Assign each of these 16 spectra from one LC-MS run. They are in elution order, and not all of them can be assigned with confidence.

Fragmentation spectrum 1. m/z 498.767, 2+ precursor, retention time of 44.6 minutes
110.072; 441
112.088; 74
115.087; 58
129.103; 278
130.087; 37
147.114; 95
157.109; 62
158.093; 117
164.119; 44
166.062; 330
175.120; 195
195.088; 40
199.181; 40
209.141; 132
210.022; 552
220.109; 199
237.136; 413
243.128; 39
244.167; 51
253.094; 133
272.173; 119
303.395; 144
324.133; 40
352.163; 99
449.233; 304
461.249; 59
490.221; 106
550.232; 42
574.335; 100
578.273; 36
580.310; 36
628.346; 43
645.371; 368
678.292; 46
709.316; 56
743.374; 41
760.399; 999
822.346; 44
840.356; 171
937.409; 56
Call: VHDALNATR, confident
Explained intensity: 58%; Bonds covered: 6 of 8; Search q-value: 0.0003; From protein: Heat shock protein 60A (Hsp60A, O02649); Observed mass: 995.519 Da
Assignments:
110.072  immonium H
112.088  immonium R-NH3
157.109  y(1)-H2O
158.093  y(1)-NH3
175.120  y(1)
209.141  a(2)
237.136  b(2)
253.094  int(HD)
324.133  int(HDA)
352.163  b(3)
449.233  y(8)++
461.249  y(4)
574.335  y(5)
628.346  y(6)-NH3
645.371  y(6)
743.374  y(7)-NH3
760.399  y(7)
Further peaks fit a co-eluting peptide: RMMMQSGR, 2+, precursor 498.73. Ions: b(4) 550.232, y(5) 578.273, b(5) 678.292, y(6) 709.316, b(7) 822.346, y(7) 840.356

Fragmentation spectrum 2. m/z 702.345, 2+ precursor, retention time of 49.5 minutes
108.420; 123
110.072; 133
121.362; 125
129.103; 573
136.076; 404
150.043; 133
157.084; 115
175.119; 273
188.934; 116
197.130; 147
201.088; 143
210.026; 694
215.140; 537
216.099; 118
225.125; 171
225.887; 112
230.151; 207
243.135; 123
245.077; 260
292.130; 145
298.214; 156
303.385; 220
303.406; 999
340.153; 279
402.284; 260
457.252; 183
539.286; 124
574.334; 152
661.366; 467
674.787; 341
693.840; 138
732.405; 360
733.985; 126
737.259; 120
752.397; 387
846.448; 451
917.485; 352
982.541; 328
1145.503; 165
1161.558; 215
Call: ELDEANASGDKVR, confident
Explained intensity: 37%; Bonds covered: 8 of 12; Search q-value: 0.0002; From protein: Acetyl-CoA carboxylase, isoform A (Acc, A1Z784); Observed mass: 1402.675 Da
Assignments:
175.119  y(1)
215.140  a(2)
216.099  int(ASG)
225.125  b(2)-H2O
243.135  b(2)
340.153  b(3)-H2O
402.284  y(3)
574.334  y(5)
661.366  y(6)
693.840  parent-NH3++
732.405  y(7)
846.448  y(8)
917.485  y(9)
1161.558  y(11)

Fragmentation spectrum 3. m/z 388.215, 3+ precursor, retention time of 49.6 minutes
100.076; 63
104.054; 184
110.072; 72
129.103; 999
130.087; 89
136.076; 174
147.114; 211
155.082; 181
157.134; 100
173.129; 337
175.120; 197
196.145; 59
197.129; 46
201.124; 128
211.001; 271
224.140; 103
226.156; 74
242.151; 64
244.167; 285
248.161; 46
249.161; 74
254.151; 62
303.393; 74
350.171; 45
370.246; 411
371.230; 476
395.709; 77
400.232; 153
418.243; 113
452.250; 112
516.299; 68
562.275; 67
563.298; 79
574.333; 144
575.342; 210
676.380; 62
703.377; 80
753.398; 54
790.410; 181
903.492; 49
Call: MKLSEGVKDR, confident
Explained intensity: 22%; Bonds covered: 7 of 9; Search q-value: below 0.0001; From protein: Mitochondrial import receptor subunit TOM7 homolog (Tom7, Q7K036); Observed mass: 1161.623 Da
Assignments:
104.054  immonium M
175.120  y(1)
395.709  y(7)++
400.232  y(3)-H2O
418.243  y(3)
452.250  y(8)++
516.299  y(9)++
574.333  y(5)
703.377  y(6)
790.410  y(7)
903.492  y(8)

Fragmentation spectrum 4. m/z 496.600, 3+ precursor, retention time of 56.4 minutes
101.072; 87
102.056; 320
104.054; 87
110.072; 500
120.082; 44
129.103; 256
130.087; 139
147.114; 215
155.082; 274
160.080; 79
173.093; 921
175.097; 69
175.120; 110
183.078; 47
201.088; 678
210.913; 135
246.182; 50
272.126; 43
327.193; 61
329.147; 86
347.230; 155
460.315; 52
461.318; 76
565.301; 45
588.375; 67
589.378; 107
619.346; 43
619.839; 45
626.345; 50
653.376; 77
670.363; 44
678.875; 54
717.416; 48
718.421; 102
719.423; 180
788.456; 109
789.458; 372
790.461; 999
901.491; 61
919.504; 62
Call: MTSDGRLPVAERR, tentative
Observed mass: 1486.778 Da
Assignments:
102.056  immonium E
104.054  immonium M
175.120  y(1)
619.346  y(11)-H2O++
619.839  y(11)-NH3++
670.363  y(12)-NH3++
678.875  y(12)++

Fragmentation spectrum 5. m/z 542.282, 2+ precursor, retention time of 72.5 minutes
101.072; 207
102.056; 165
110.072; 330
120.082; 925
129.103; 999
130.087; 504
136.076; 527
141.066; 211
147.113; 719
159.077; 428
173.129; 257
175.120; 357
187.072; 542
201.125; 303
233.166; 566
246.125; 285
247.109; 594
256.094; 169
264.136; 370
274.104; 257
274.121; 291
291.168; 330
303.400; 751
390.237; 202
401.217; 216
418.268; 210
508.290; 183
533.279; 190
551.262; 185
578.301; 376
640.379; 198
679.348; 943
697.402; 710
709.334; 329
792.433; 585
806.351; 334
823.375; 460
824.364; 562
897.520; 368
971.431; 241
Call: QYLTC[Carbamidomethyl]SAIK, confident
Explained intensity: 43%; Bonds covered: 6 of 8; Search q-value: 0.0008; From protein: Odorant-binding protein 99c (Obp99c, A9QK28); Observed mass: 1082.549 Da
Assignments:
101.072  a(1)
129.103  y(1)-H2O
130.087  y(1)-NH3
136.076  immonium Y
147.113  y(1)
201.125  y(4)-NH3++
264.136  a(2)
274.121  b(2)-H2O
418.268  y(4)
533.279  parent-H2O++
578.301  y(5)
679.348  y(6)
792.433  y(7)
806.351  b(7)-H2O
824.364  b(7)

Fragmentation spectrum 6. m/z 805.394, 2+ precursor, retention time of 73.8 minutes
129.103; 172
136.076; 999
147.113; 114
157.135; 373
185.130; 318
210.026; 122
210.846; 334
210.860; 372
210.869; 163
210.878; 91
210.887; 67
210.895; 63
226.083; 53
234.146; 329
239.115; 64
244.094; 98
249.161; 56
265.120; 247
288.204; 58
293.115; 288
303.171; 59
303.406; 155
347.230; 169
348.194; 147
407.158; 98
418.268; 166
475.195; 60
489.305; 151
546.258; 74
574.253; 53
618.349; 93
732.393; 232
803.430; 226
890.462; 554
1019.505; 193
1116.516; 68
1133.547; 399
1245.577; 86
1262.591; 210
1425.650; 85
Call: ALYENESANEAALSK, confident
Explained intensity: 76%; Bonds covered: 13 of 14; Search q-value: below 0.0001; From protein: Dehydrogenase/reductase 4 (Dhrs4, Q9VRJ4); Observed mass: 1608.773 Da
Assignments:
129.103  y(1)-H2O
136.076  immonium Y
147.113  y(1)
157.135  a(2)
185.130  b(2)
226.083  int(EN-H2O)
234.146  y(2)
244.094  int(EN)
265.120  int(YE-CO)
293.115  int(YE)
347.230  y(3)
348.194  b(3)
407.158  int(YEN)
418.268  y(4)
489.305  y(5)
574.253  b(5)-NH3
618.349  y(6)
732.393  y(7)
803.430  y(8)
890.462  y(9)
1019.505  y(10)
1116.516  y(11)-NH3
1133.547  y(11)
1262.591  y(12)
1425.650  y(13)

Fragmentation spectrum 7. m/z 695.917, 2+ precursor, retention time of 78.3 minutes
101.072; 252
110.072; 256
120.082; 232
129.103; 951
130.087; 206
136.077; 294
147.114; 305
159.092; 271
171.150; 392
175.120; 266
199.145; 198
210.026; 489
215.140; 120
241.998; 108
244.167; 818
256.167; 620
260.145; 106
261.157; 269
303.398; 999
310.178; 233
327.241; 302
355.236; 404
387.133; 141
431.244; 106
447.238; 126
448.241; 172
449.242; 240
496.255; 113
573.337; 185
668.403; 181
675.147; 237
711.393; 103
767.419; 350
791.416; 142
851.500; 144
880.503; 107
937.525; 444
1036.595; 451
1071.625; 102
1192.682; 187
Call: VVGVVGIGHANGIAK, confident
Explained intensity: 46%; Bonds covered: 8 of 14; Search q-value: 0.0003; From protein: RE12073p (Trabd, Q9VG01); Observed mass: 1389.819 Da
Assignments:
110.072  immonium H
129.103  y(1)-H2O
130.087  y(1)-NH3
147.114  y(1)
171.150  a(2)
199.145  b(2)
256.167  b(3)
327.241  a(4)
355.236  b(4)
573.337  y(6)
767.419  y(8)
880.503  y(9)
937.525  y(10)
1036.595  y(11)
1192.682  y(13)

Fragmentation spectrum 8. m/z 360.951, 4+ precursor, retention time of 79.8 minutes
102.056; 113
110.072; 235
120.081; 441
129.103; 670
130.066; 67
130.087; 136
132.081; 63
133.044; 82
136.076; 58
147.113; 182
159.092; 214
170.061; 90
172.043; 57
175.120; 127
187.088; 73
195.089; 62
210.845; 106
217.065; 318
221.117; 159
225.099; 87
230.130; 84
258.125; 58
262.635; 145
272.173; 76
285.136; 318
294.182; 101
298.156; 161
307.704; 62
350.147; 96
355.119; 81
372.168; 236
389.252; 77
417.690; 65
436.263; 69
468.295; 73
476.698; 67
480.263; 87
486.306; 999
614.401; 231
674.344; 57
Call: FHSPTAWKPTIR, confident
Explained intensity: 51%; Bonds covered: 7 of 11; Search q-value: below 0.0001; Observed mass: 1439.775 Da
Assignments:
110.072  immonium H
120.081  immonium F
159.092  immonium W
175.120  y(1)
225.099  int(HS)
230.130  int(AW-CO)
258.125  int(AW)
285.136  b(2)
307.704  y(5)++
372.168  b(3)
389.252  y(3)
436.263  y(7)++
468.295  y(4)-H2O
486.306  y(4)
614.401  y(5)

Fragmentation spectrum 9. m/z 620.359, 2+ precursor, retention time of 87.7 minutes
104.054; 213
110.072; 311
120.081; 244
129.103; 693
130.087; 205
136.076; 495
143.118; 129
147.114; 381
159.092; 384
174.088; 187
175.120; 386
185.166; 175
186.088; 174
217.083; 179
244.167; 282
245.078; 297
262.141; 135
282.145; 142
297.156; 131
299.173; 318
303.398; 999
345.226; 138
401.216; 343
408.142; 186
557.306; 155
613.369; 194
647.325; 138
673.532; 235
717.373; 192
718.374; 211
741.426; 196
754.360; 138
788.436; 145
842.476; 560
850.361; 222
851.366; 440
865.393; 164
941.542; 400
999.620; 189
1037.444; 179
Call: QGIVTQVIPER, confident
Explained intensity: 25%; Bonds covered: 7 of 10; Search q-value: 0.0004; From protein: Large ribosomal subunit protein uL24m (mRpL24, Q9VMY1); Observed mass: 1238.703 Da
Assignments:
175.120  y(1)
186.088  b(2)
282.145  b(3)-NH3
299.173  b(3)
401.216  y(3)
613.369  y(5)
741.426  y(6)
842.476  y(7)
941.542  y(8)

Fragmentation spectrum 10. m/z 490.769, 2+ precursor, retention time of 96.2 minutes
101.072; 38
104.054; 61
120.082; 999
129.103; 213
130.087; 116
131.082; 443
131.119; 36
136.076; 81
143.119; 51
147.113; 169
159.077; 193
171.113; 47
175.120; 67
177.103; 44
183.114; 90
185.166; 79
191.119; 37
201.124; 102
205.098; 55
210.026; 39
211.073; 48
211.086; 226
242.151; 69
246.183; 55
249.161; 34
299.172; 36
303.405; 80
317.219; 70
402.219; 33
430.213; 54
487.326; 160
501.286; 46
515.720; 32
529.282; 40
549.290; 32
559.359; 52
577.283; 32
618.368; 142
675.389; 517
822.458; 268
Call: SAFGMGLAVK, confident
Explained intensity: 74%; Bonds covered: 7 of 9; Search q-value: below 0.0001; From protein: SAM50-like protein CG7639 (CG7639, Q9V784); Observed mass: 979.523 Da
Assignments:
104.054  immonium M
120.082  immonium F
129.103  y(1)-H2O
130.087  y(1)-NH3
131.082  a(2)
143.119  int(GL-CO)
147.113  y(1)
159.077  b(2)
171.113  int(GL)
177.103  int(FG-CO)
205.098  int(FG)
242.151  int(GLA)
246.183  y(2)
317.219  y(3)
487.326  y(5)
618.368  y(6)
675.389  y(7)
822.458  y(8)

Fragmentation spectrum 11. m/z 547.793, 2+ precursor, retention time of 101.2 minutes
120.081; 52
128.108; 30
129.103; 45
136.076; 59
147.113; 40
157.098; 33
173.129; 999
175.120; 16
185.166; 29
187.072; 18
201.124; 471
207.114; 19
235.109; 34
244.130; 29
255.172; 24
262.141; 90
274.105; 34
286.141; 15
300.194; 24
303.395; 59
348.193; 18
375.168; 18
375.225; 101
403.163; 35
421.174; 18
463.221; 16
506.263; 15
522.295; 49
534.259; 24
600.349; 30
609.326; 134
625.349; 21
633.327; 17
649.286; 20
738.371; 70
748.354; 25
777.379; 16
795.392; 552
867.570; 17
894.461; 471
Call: SLVGESFLDK, confident
Explained intensity: 88%; Bonds covered: 8 of 9; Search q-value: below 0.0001; From protein: Small ribosomal subunit protein mS39 (Ptcd3, A1Z9A8); Observed mass: 1093.571 Da
Assignments:
120.081  immonium F
129.103  y(1)-H2O
147.113  y(1)
157.098  int(VG)
173.129  a(2)
187.072  int(GE)
201.124  b(2)
207.114  int(SF-CO)
235.109  int(SF)
244.130  y(2)-H2O
262.141  y(2)
274.105  int(GES)
286.141  int(VGE)
300.194  b(3)
348.193  int(SFL)
375.225  y(3)
421.174  int(GESF)
463.221  int(SFLD)
522.295  y(4)
609.326  y(5)
738.371  y(6)
777.379  y(7)-H2O
795.392  y(7)
894.461  y(8)

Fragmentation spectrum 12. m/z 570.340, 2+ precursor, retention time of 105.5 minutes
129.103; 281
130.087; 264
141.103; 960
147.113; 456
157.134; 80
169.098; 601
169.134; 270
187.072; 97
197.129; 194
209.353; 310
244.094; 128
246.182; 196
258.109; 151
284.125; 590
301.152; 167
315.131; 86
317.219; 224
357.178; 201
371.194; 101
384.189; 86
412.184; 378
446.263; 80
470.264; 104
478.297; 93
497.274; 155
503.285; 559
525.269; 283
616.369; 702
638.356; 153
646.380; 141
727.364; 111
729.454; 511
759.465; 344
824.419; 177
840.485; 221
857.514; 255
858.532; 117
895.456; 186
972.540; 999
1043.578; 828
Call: [Acetyl]-AAPVIVEATVK, fairly confident
Explained intensity: 16%; Bonds covered: 6 of 10; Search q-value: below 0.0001; Observed mass: 1138.665 Da
Assignments:
129.103  y(1)-H2O
130.087  y(1)-NH3
147.113  y(1)
246.182  y(2)
478.297  y(9)++
646.380  y(6)
759.465  y(7)
858.532  y(8)

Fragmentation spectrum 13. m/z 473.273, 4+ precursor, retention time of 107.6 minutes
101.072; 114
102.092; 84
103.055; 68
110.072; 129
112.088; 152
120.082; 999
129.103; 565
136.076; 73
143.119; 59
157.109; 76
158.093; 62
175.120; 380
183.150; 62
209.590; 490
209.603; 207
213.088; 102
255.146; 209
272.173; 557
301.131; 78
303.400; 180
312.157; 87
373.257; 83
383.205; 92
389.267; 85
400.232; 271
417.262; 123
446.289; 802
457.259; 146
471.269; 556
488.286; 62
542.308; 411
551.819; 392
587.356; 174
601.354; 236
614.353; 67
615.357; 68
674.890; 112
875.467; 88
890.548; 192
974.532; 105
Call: KVGLIELHPDVFAAQPR, confident
Explained intensity: 58%; Bonds covered: 8 of 16; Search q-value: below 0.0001; From protein: Large ribosomal subunit protein uL4m (mRpL4, Q9V3D0); Observed mass: 1889.063 Da
Assignments:
101.072  immonium Q
110.072  immonium H
112.088  immonium R-NH3
120.082  immonium F
157.109  y(1)-H2O
158.093  y(1)-NH3
175.120  y(1)
213.088  int(PD)
255.146  y(2)-NH3
272.173  y(2)
312.157  int(PDV)
383.205  y(3)-NH3
400.232  y(3)
471.269  y(4)
542.308  y(5)
551.819  b(10)++
601.354  b(11)++
674.890  b(12)++
890.548  b(8)

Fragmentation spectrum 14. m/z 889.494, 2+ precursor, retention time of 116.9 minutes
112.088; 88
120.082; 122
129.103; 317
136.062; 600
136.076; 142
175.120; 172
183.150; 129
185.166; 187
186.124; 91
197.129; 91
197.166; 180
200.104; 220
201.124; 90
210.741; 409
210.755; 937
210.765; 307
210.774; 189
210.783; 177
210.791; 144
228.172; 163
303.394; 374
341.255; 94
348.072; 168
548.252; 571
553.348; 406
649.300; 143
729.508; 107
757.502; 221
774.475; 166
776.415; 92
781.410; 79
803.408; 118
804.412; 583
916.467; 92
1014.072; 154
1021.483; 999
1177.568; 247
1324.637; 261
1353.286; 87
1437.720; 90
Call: KVIIFGVPGAFTPGC[Carbamidomethyl]SK, fairly confident
Explained intensity: 34%; Bonds covered: 7 of 16; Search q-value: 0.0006; From protein: Peroxiredoxin-5 (Prx5, Q960M4); Observed mass: 1776.973 Da
Assignments:
120.082  immonium F
129.103  y(1)-H2O
228.172  b(2)
341.255  b(3)
548.252  y(5)
649.300  y(6)
729.508  a(7)
757.502  b(7)
1021.483  y(10)
1177.568  y(12)
1324.637  y(13)
1437.720  y(14)

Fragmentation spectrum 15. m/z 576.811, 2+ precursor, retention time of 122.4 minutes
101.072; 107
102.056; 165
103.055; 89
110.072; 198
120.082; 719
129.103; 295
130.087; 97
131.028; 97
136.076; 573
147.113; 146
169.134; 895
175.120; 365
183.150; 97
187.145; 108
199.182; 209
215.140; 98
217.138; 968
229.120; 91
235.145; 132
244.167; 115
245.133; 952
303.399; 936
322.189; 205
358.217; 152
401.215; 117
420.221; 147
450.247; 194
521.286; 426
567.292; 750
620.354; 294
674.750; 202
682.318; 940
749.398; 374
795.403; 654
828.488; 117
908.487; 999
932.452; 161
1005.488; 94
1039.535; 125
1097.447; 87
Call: LMLIDFGSTR, confident
Explained intensity: 51%; Bonds covered: 7 of 9; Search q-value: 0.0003; From protein: Coenzyme Q8 (Coq8, Q9VYI6); Observed mass: 1151.607 Da
Assignments:
120.082  immonium F
175.120  y(1)
217.138  a(2)
229.120  int(ID)
245.133  b(2)
358.217  b(3)
420.221  y(4)
567.292  y(5)
682.318  y(6)
795.403  y(7)
908.487  y(8)
1039.535  y(9)

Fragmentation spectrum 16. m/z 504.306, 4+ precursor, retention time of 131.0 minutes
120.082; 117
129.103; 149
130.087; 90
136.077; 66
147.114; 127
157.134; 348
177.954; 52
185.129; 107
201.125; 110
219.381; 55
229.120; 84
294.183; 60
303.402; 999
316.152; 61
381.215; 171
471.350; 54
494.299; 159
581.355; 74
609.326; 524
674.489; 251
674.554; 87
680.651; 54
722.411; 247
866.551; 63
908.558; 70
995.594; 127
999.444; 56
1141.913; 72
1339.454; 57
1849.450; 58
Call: AIDKKPLVVGASILDLSFK, fairly confident
Explained intensity: 53%; Bonds covered: 7 of 18; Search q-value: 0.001; Observed mass: 2013.195 Da
Assignments:
120.082  immonium F
129.103  y(1)-H2O
130.087  y(1)-NH3
147.114  y(1)
157.134  a(2)
185.129  b(2)
201.125  int(SI)
229.120  int(ID)
294.183  y(2)
316.152  int(DLS)
381.215  y(3)
494.299  y(4)
581.355  b(12)-H2O++
609.326  y(5)
722.411  y(6)

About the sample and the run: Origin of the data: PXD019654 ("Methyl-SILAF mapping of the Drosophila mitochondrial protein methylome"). Taxon: Drosophila melanogaster. Digestion: trypsin. The method of fragmentation was HCD.